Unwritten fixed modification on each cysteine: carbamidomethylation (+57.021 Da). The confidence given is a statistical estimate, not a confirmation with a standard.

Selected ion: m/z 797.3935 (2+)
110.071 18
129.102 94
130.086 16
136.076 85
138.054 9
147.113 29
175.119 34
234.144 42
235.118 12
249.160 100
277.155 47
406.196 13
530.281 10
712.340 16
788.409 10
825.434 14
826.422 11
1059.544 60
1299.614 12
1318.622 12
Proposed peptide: YIEEPHISVYESK (confidence 99%)
Chemical formula: C73H108N16O24 | Calculated monoisotopic mass: 1592.7722 Da | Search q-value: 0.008
Peak identities: {"110.071": "immonium H", "129.102": "y1-H2O", "130.086": "y1-NH3", "136.076": "immonium Y", "147.113": "y1", "234.144": "y2", "235.118": "internal PH", "249.160": "a2", "277.155": "b2", "406.196": "b3", "530.281": "y9 2+", "825.434": "y7", "1059.544": "y9", "1299.614": "y11-H2O"}

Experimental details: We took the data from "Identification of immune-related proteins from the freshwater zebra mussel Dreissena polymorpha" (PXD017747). The sample was taken from Dreissena polymorpha. Protein digestion was performed with trypsin. Measured on Q Exactive HF.